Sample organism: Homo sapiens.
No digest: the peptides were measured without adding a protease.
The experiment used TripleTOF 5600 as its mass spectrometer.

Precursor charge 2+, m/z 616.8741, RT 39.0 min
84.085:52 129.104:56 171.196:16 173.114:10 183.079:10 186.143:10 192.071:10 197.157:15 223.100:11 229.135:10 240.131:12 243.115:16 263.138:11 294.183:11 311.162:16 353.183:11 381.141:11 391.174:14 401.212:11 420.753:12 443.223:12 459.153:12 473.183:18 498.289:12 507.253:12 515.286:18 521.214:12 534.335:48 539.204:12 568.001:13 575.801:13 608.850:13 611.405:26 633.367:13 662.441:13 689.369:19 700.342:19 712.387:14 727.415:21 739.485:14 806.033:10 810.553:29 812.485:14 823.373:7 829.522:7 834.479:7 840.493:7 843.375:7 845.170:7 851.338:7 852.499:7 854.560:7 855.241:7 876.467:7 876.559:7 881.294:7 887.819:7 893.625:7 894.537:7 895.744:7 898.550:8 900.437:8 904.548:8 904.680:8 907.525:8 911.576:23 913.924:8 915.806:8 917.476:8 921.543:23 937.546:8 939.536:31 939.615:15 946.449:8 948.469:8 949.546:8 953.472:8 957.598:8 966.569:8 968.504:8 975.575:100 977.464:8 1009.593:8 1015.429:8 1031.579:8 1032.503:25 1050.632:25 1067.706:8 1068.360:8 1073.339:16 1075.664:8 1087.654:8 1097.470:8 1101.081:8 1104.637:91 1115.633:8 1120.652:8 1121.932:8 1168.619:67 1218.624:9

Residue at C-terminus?
Phenylalanine (F).

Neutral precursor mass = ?
The expression (m/z − 1.00728) × 2 evaluates to 1231.734 Da.

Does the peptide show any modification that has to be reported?
No, none to report.

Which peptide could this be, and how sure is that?
KEAELRLVKF [secure, 99%]

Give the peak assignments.
294.183 is y2 | 662.441 is y5 | 1104.637 is y9 | 727.415 is b6 | 840.493 is b7 | 420.753 is b7(2+) | 534.335 is b9(2+) | 957.598 is y8-H2O | 240.131 is b2-H2O | 921.543 is b8-H2O | 1050.632 is b9-NH3